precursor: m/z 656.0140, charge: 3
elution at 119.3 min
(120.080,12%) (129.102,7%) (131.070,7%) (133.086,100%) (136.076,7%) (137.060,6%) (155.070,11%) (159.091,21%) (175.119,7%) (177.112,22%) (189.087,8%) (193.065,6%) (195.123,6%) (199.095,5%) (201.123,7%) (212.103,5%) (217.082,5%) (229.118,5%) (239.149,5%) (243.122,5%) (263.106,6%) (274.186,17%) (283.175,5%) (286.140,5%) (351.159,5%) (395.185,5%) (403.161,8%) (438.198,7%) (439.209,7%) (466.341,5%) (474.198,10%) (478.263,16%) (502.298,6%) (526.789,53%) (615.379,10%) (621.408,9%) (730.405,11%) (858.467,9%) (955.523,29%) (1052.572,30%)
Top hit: SEWAVDLLPPQDIVEVR - 0.99
Monoisotopic mass: 1965.0207 Da; Precursor mass error: -0.3 ppm; Intensity explained: 52%; Backbone bonds with an ion: 11 of 16; Protein: COR domain-containing protein (Mp_1g27080, A0AAF6AUR5); Precursor neutral mass: 1965.020 Da; Cleavage: one end was not made by the enzyme; Residues whose order the peaks leave open: S1-E2, V5-L8, V14-E15
Ions assigned: 159.091 (imm(W)); 175.119 (y1); 189.087 (a2); 201.123 (internal DL-CO); 217.082 (b2); 229.118 (internal DL); 274.186 (y2); 286.140 (internal AVD); 403.161 (b3); 438.198 (internal PPQD); 474.198 (b4); 478.263 (y8++); 502.298 (y4); 526.789 (y9++); 615.379 (y5); 730.405 (y6); 858.467 (y7); 955.523 (y8); 1052.572 (y9)

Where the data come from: Sampled organism(s): Marchantia polymorpha. Enzyme used for proteolysis: trypsin. Spectra from Orbitrap Exploris 480, fragmentation method HCD.